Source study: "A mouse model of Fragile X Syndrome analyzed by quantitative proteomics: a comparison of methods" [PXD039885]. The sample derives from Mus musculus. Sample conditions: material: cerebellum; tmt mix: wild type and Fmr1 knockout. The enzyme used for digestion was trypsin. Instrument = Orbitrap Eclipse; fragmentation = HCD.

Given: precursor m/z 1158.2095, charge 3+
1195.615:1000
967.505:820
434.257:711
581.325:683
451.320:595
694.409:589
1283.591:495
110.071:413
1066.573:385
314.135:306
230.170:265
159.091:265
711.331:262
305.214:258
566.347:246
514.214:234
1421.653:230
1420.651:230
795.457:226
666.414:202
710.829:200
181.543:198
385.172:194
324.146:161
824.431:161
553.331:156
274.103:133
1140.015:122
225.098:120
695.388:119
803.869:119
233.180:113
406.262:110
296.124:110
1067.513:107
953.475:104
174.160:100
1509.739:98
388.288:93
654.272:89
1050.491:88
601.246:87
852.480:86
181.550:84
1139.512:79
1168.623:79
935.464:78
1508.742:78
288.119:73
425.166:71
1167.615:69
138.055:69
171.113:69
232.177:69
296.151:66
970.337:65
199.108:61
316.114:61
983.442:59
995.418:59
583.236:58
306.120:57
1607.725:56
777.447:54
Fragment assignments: 451.320: y1, 566.347: y2, 695.388: y3, 824.431: y4, 953.475: y5, 1067.513: y6, 1283.591: y8, 1420.651: y9, 710.829: y9^2, 803.869: y10^2, 1139.512: y17^2, 434.257: b1, 581.325: b2, 694.409: b3, 795.457: b4, 852.480: b5, 967.505: b6, 1066.573: b7, 1195.615: b8, 1508.742: b11, 935.464: y5-H2O, 1050.491: y6-NH3, 777.447: b4-H2O, 406.262: a1, 553.331: a2, 666.414: a3, 1167.615: a8, 171.113: int(PT-CO), 199.108: int(PT), 225.098: int(HS), 274.103: int(TGD), 288.119: int(TDA), 296.124: int(PTD-H2O), 296.151: int(WH-CO), 314.135: int(PTD), 316.114: int(DAE), 324.146: int(WH), 385.172: int(PTDA), 514.214: int(PTDAE), 601.246: int(PTDAES), 110.071: imm(H), 159.091: imm(W), 305.214: tag ion, 711.331: y9^2+i, 1140.015: y17^2+i, 1168.623: a8+i, 1421.653: y9+i, 1509.739: b11+i
Proposed sequence: [+304.2071]-EFITGDVEPTDAESAWHSENEEEDK[+304.2071]
Conf.: 99%
Chemical formula: C137[13C]14H224N32[15N]4O57; Calculated mass: 3471.6087 Da; Precursor error: -0.6 ppm; Matched intensity: 88%; Bonds covered: 18 of 24; From protein: Nucleosome assembly protein 1-like 4 (Nap1l4, Q78ZA7); Location: 108-132; Protein's organism: Mus musculus; Residues whose order the peaks leave open: P9-D11, A12-A15, S18-E19